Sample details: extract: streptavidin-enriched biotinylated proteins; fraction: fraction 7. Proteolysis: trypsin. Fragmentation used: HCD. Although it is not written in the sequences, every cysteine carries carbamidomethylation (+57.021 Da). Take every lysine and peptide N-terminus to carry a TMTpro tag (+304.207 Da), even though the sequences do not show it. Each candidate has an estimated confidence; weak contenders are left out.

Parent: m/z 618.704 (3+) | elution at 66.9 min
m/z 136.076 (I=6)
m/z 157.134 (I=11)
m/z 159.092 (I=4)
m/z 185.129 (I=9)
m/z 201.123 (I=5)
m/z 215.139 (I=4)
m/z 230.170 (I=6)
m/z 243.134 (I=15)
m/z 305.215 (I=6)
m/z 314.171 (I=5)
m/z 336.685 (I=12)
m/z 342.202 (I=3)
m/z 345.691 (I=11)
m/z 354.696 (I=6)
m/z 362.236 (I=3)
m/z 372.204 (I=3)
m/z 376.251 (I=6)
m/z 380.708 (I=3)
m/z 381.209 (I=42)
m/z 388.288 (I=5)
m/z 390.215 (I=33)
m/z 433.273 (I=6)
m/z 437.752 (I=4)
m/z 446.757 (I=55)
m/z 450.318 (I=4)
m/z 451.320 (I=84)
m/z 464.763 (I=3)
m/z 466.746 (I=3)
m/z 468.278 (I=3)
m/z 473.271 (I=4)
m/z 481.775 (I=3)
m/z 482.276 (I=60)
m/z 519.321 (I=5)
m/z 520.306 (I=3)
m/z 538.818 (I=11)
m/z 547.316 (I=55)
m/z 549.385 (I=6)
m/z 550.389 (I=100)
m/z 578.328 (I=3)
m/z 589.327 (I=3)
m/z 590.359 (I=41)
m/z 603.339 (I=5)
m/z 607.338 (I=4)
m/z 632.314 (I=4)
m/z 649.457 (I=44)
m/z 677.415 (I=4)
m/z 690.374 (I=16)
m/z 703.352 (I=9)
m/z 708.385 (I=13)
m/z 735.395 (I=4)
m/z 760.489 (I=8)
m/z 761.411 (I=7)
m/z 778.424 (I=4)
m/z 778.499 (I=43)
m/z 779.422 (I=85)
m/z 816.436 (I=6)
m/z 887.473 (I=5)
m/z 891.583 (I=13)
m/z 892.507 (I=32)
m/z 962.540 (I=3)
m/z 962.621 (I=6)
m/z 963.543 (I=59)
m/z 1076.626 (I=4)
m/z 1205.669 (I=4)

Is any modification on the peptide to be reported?
The answer is no.

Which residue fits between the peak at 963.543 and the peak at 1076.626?
Difference 113.083, in line with leucine or isoleucine (L/I) (residue mass 113.084).

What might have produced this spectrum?
- ASGSTALAIEVVK (90%)

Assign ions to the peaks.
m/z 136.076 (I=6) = none
m/z 157.134 (I=11) = int(AL-CO)
m/z 159.092 (I=4) = none
m/z 185.129 (I=9) = int(AL)
m/z 201.123 (I=5) = none
m/z 215.139 (I=4) = int(IE-CO)
m/z 230.170 (I=6) = none
m/z 243.134 (I=15) = int(IE)
m/z 305.215 (I=6) = whole tag
m/z 314.171 (I=5) = int(AIE)
m/z 336.685 (I=12) = none
m/z 342.202 (I=3) = int(IEV)
m/z 345.691 (I=11) = none
m/z 354.696 (I=6) = none
m/z 362.236 (I=3) = none
m/z 372.204 (I=3) = none
m/z 376.251 (I=6) = b_1+
m/z 380.708 (I=3) = none
m/z 381.209 (I=42) = none
m/z 388.288 (I=5) = none
m/z 390.215 (I=33) = none
m/z 433.273 (I=6) = none
m/z 437.752 (I=4) = none
m/z 446.757 (I=55) = none
m/z 450.318 (I=4) = none
m/z 451.320 (I=84) = y_1+
m/z 464.763 (I=3) = none
m/z 466.746 (I=3) = none
m/z 468.278 (I=3) = none
m/z 473.271 (I=4) = none
m/z 481.775 (I=3) = none
m/z 482.276 (I=60) = none
m/z 519.321 (I=5) = none
m/z 520.306 (I=3) = b_3+
m/z 538.818 (I=11) = none
m/z 547.316 (I=55) = none
m/z 549.385 (I=6) = none
m/z 550.389 (I=100) = y_2+
m/z 578.328 (I=3) = none
m/z 589.327 (I=3) = b_4-H2O+
m/z 590.359 (I=41) = none
m/z 603.339 (I=5) = none
m/z 607.338 (I=4) = b_4+
m/z 632.314 (I=4) = none
m/z 649.457 (I=44) = y_3+
m/z 677.415 (I=4) = none
m/z 690.374 (I=16) = b_5-H2O+
m/z 703.352 (I=9) = none
m/z 708.385 (I=13) = b_5+
m/z 735.395 (I=4) = none
m/z 760.489 (I=8) = y_4-H2O+
m/z 761.411 (I=7) = b_6-H2O+
m/z 778.424 (I=4) = none
m/z 778.499 (I=43) = y_4+
m/z 779.422 (I=85) = b_6+
m/z 816.436 (I=6) = none
m/z 887.473 (I=5) = none
m/z 891.583 (I=13) = y_5+
m/z 892.507 (I=32) = b_7+
m/z 962.540 (I=3) = none
m/z 962.621 (I=6) = y_6+
m/z 963.543 (I=59) = b_8+
m/z 1076.626 (I=4) = b_9+
m/z 1205.669 (I=4) = b_10+

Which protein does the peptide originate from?
Small ribosomal subunit protein mS39 (Ptcd3, Q14C51), residues 620 to 632.